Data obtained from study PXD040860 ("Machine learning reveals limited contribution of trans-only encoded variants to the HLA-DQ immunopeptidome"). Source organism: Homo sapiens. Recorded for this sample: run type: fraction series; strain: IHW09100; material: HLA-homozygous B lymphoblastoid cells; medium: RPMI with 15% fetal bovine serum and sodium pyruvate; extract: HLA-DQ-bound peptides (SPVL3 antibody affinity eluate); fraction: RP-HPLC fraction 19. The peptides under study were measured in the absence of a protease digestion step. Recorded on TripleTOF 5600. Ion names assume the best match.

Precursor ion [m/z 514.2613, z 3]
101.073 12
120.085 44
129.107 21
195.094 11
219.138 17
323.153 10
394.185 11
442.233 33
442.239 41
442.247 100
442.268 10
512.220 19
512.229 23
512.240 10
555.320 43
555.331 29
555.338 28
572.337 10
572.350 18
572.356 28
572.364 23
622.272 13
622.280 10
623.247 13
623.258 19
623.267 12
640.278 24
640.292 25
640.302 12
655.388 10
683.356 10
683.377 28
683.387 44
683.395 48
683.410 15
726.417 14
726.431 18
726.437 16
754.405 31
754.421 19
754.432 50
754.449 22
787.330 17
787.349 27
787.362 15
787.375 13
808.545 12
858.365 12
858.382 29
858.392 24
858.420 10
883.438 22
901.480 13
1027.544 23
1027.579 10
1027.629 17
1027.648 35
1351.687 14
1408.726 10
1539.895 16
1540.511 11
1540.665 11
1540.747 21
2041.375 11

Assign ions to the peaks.
immonium Q: 101.07
y8²⁺: 394.19
b4: 442.24
y6: 512.22
b5: 555.32
y7-NH3: 623.26
y7: 640.28
a6: 655.39
b6: 683.39
a7: 726.43
b7: 754.42
y8: 787.35
y9: 858.38
b8: 901.48
b13: 1351.69
b14: 1408.73
parent: 1540.75

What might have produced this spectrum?
1. RIGDLQAFQGHGAGN - 99%

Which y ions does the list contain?
y6, y7, y8 and y9.

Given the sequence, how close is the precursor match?
Using the theoretical m/z of 514.2587, one obtains an error of +5.1 ppm.